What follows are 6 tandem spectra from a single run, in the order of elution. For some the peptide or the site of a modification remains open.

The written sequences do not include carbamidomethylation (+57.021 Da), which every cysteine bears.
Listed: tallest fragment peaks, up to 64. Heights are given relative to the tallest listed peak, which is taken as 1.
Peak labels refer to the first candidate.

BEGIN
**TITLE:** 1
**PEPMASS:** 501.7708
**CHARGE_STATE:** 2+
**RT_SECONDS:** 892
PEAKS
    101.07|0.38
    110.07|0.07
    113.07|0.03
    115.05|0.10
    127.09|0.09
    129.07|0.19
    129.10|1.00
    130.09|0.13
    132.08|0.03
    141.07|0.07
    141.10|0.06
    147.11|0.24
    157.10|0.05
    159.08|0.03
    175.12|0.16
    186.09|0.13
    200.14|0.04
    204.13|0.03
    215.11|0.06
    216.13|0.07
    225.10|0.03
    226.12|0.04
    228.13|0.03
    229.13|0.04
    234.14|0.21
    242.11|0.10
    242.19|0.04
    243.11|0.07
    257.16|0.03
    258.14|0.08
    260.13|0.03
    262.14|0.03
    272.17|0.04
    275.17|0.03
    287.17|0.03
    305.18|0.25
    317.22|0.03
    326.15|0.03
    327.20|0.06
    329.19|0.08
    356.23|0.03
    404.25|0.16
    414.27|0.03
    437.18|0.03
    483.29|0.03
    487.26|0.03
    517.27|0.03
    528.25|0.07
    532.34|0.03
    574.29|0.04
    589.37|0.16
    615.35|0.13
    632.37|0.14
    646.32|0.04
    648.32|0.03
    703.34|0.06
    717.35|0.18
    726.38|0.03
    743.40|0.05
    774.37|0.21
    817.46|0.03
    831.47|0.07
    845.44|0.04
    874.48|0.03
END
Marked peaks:
147.11: y1 +K
234.14: y2 +S
305.18: y3 +A
404.25: y4 +V
632.37: y6 +GK(+43.01)
817.46: y8 +GQ
874.48: y9 +G
129.07: b2 +GA
186.09: b3 +G
243.11: b4 +G
129.10: y1-H2O
130.09: y1-NH3
216.13: y2-H2O
287.17: y3-H2O
615.35: y6-NH3
743.40: y7-NH3
225.10: b4-H2O
101.07: a2
215.11: a4
258.14: internal VAS
Sequences that fit:
- GAGGQGK(+43.01)VASK	probable
- (+43.01)-GAGGQGKVASK	unlikely

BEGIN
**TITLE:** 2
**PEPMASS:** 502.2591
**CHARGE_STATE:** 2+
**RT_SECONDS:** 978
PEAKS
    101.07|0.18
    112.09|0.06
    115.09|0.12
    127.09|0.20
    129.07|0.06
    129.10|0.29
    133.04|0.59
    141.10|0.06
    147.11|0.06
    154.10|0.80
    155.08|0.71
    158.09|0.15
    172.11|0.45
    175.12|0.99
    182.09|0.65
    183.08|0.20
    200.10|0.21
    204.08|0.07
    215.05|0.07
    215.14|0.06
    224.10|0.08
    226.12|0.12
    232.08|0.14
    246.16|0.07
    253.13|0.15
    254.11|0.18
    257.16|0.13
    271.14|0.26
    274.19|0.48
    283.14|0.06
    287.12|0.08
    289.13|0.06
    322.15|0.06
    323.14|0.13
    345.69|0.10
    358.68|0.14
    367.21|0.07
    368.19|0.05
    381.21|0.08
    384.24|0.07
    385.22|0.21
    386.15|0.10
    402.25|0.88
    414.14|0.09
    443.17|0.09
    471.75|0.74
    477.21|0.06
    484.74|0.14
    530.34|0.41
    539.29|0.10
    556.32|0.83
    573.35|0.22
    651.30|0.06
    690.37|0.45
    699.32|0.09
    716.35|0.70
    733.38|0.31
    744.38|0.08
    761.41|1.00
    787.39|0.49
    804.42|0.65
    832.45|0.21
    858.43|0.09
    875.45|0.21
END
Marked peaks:
175.12: y1 +R
274.19: y2 +V
402.25: y3 +Q
573.35: y4 +K(+43.01)
733.38: y5 +C
804.42: y6 +A
875.45: y7 +A
200.10: b2 +QA
271.14: b3 +A
158.09: y1-NH3
257.16: y2-NH3
384.24: y3-H2O
385.22: y3-NH3
556.32: y4-NH3
716.35: y5-NH3
358.68: y5-NH3 2+
787.39: y6-NH3
858.43: y7-NH3
182.09: b2-H2O
183.08: b2-NH3
253.13: b3-H2O
254.11: b3-NH3
414.14: b4-NH3
101.07: a1
172.11: a2
204.08: internal AC-CO
232.08: internal AC
112.09: R-NH3 immonium
133.04: C(cam) immonium
Sequences that fit:
- QAACK(+43.01)QVR	confident

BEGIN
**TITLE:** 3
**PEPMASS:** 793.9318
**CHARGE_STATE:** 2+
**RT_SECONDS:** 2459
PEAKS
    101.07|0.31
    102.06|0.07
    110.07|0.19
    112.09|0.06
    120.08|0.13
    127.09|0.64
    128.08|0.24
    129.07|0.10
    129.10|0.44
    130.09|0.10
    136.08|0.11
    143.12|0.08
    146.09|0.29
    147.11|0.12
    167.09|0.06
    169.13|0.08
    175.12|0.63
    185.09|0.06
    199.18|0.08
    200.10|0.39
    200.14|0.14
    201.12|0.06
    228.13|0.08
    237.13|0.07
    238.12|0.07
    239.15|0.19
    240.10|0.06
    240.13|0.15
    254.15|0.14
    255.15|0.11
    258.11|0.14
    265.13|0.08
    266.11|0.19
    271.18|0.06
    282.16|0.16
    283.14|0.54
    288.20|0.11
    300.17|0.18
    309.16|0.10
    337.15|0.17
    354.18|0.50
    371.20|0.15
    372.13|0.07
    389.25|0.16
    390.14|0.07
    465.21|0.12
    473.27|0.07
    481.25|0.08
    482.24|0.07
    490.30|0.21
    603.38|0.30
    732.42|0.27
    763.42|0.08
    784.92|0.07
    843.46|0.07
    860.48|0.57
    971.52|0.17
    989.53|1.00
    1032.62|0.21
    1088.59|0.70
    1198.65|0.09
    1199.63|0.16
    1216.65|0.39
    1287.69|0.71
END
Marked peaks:
175.12: y1 +R
288.20: y2 +L
389.25: y3 +T
490.30: y4 +T
603.38: y5 +L
732.42: y6 +E
860.48: y7 +Q
989.53: y8 +E
1088.59: y9 +V
1216.65: y10 +Q
1287.69: y11 +A
300.17: b2 +(+43.01)-QK
371.20: b3 +A
271.18: y2-NH3
473.27: y4-NH3
843.46: y7-NH3
971.52: y8-H2O
1198.65: y10-H2O
1199.63: y10-NH3
282.16: b2-H2O
283.14: b2-NH3
354.18: b3-NH3
481.25: b4-H2O
482.24: b4-NH3
784.92: precursor-H2O 2+
200.10: internal AQ
200.14: internal KA
228.13: internal QV
240.10: internal EQ-H2O
258.11: internal EQ
101.07: Q immonium
102.06: E immonium
112.09: R-NH3 immonium
Sequences that fit:
- (+43.01)-QKAQVEQELTTLR	probable

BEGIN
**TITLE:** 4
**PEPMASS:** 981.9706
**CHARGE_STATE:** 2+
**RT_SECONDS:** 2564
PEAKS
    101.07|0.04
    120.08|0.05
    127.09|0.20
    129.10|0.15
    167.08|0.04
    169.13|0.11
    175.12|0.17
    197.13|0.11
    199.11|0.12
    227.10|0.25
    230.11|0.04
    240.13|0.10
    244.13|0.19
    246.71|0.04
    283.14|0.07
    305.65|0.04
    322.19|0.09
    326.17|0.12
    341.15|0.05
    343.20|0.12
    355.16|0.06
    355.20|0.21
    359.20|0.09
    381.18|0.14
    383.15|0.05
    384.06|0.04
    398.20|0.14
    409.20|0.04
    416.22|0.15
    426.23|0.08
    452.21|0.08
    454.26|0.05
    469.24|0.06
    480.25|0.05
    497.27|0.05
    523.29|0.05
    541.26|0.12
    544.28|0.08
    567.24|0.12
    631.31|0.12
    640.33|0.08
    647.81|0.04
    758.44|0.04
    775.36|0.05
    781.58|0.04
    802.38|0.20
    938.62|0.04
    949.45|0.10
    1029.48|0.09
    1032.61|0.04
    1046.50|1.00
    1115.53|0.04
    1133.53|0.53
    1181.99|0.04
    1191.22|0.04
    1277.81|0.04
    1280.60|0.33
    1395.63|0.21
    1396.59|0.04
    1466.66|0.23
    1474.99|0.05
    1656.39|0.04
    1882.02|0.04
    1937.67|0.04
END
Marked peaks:
175.12: y1 +R
359.20: y3 +PS
416.22: y4 +G
544.28: y5 +Q
631.31: y6 +S
802.38: y8 +GN
949.45: y9 +F
1046.50: y10 +P
1133.53: y11 +S
1280.60: y12 +F
1395.63: y13 +D
1466.66: y14 +A
240.13: b2 +(+43.01)-VP
497.27: b4 +EK
1029.48: y10-NH3
1115.53: y11-H2O
480.25: b4-NH3
199.11: internal PE-CO
227.10: internal PE
283.14: internal QGP
355.20: internal PEK
426.23: internal PEKA
541.26: internal PEKAD
101.07: Q immonium
120.08: F immonium
Sequences that fit:
- (+43.01)-VPEKADFSPFGNSQGPSR	likely
- VPEK(+43.01)ADFSPFGNSQGPSR	unlikely

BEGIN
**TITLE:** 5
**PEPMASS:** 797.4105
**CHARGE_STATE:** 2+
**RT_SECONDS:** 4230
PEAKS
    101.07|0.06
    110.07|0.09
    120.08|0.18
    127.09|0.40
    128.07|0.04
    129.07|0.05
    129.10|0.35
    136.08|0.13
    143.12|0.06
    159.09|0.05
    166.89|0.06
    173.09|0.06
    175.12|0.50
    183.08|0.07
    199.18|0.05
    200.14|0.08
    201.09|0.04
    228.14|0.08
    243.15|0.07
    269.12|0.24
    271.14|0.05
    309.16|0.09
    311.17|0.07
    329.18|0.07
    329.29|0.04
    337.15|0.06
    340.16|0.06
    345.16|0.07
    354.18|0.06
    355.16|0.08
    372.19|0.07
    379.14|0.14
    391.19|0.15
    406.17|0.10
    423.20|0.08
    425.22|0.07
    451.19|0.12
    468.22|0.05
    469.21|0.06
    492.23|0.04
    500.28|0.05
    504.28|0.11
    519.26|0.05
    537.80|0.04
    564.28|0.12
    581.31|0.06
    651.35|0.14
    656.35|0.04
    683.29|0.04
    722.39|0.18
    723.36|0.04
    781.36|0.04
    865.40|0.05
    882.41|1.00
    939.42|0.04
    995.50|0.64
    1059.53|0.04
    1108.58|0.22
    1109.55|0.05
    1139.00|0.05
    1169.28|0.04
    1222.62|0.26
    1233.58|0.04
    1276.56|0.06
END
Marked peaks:
175.12: y1 +R
391.19: y3 +TD
504.28: y4 +L
651.35: y5 +F
722.39: y6 +A
882.41: y7 +C
995.50: y8 +I
1108.58: y9 +L
1222.62: y10 +N
372.19: b3 +(+43.01)-EAK
354.18: b3-H2O
355.16: b3-NH3
468.22: b4-H2O
469.21: b4-NH3
581.31: b5-H2O
200.14: internal AK
228.14: internal NL
243.15: internal KN
345.16: internal ICA
379.14: internal CAF
492.23: internal ICAF
120.08: F immonium
Sequences that fit:
- (+43.01)-EAKNLICAFLTDR	probable

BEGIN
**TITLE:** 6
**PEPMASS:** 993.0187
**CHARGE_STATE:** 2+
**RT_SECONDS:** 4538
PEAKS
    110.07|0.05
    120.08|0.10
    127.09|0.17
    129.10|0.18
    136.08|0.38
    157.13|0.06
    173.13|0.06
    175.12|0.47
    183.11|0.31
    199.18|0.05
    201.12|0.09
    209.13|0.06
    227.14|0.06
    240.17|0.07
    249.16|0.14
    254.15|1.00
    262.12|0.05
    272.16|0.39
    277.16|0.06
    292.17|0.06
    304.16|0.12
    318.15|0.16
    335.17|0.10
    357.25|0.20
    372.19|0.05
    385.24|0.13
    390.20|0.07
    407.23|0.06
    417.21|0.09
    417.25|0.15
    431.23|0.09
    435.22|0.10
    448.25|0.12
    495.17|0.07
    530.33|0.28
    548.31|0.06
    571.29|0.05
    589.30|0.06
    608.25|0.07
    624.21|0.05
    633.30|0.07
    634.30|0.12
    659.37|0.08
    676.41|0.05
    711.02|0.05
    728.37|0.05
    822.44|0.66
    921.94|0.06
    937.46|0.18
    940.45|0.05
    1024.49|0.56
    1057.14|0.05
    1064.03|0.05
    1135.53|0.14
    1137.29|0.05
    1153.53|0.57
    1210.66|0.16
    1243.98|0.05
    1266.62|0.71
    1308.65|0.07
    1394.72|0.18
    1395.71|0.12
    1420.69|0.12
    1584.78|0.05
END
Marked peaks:
175.12: y1 +R
304.16: y2 +E
417.25: y3 +L
530.33: y4 +I
659.37: y5 +E
822.44: y6 +Y
937.46: y7 +D
1024.49: y8 +S
1153.53: y9 +E
1266.62: y10 +L
201.12: b2 +LS
272.16: b3 +A
385.24: b4 +L
548.31: b5 +Y
1135.53: y9-H2O
1420.69: y11-NH3
183.11: b2-H2O
254.15: b3-H2O
1308.65: b11-H2O
173.13: a2
357.25: a4
249.16: internal LY-CO
277.16: internal LY
335.17: internal YK(+43.01)
435.22: internal SALY
448.25: internal LYK(+43.01)
495.17: internal ESDY
136.08: Y immonium
Sequences that fit:
- LSALYK(+43.01)LESDYEILER	confident

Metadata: In terms of species, the sample is from Homo sapiens. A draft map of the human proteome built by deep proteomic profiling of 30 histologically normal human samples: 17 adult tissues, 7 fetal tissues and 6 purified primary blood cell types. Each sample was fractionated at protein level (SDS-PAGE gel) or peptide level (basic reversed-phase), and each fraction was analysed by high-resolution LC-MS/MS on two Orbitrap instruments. Sample conditions: clinical group: histologically normal; time: adult; material: CD4+ T cells; extract: SDS-PAGE gel protein fractionation; method: gel fractionation, LTQ Orbitrap Velos; fraction: 37. enzyme=trypsin. Fragmentation used: HCD.